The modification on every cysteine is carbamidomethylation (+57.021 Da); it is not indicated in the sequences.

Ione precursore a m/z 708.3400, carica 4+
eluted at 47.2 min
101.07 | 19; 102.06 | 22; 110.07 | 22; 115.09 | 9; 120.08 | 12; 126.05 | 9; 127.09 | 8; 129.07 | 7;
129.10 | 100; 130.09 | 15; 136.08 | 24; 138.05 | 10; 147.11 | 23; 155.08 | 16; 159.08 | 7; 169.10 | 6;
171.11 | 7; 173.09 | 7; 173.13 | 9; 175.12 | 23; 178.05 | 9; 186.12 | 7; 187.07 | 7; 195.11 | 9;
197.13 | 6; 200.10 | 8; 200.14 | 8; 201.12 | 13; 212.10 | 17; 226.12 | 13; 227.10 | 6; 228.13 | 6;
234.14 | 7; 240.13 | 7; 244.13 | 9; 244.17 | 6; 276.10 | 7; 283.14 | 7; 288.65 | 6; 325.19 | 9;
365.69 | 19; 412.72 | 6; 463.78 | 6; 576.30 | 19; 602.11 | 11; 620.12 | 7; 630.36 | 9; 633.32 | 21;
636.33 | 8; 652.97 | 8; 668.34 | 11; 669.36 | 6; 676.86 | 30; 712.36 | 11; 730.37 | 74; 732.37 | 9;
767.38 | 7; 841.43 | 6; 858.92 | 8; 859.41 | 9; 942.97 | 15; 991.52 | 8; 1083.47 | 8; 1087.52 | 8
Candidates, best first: {"KMKLEPN(+0.98)LGEDDEDKDLEPGPSGTSK": 0.55, "KMKLEPNLGEDDEDKDLEPGPSGTSK selected as M+1": 0.30}
Either deamidation, or the instrument picked a heavier isotope.
Precursor neutral mass: 2829.331 Da
Labelled peaks, taking the likeliest candidate: immonium E (102.06), y1-H2O+ (129.10), y1-NH3+ (130.09), y1+ (147.11), y2+ (234.14), y6++ (288.65), y8++ (365.69), b7-H2O++ (412.72), y6+ (576.30), b5+ (630.36), y7+ (633.32), y8-H2O+ (712.36), y8+ (730.37), y9+ (859.41), y11+ (1087.52)

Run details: Taxonomy: Homo sapiens. Conditions of this sample: material: peripheral blood mononuclear cells; treatment: untreated control; extract: nuclear proteins; method: Q Exactive LC-MS/MS. For digestion, trypsin was used. Fragmentation type: HCD.